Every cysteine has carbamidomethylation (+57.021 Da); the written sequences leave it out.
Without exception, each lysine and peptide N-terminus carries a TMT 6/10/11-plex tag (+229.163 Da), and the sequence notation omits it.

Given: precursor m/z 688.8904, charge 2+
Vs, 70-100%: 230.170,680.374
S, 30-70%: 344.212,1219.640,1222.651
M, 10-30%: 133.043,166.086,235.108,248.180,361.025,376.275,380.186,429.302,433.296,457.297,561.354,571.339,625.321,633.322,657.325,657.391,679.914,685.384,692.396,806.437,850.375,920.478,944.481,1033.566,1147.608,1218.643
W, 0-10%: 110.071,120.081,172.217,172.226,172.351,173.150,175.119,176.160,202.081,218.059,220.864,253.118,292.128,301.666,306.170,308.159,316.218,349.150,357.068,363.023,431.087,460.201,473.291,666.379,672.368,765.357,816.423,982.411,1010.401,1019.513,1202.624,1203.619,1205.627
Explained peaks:
- y1, 376.275
- y2, 433.296
- y3, 561.354
- y4, 692.396
- y5, 806.437
- y6, 920.478
- y7, 1033.566
- b1, 344.212
- b2, 457.297
- b3, 571.339
- b4, 685.384
- b5, 816.423
- b6, 944.481
- a1, 316.218
- a2, 429.302
- a4, 657.391
- precursor-NH3++, 680.374
- tag ion, 230.170
Top hit: NLNNMQGK (99%)
Mods: only the fixed ones; Chemical formula: C52[13C]8H103N15[15N]2O17S; Source protein: Uncharacterized protein (DQK91_02230, A0A6P1ZN31); Location: 98-105; Measured neutral mass: 1375.766 Da; Order not fixed by the main ion series: none

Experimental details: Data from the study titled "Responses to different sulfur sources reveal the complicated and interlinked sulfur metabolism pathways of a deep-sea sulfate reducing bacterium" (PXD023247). The analysed material came from Oceanidesulfovibrio marinus. Experimental condition: run type: fraction series; strain: CS1; material: cells. Digestion of the proteins employed trypsin. Instrument used: Q Exactive Plus. Fragmentation used: HCD.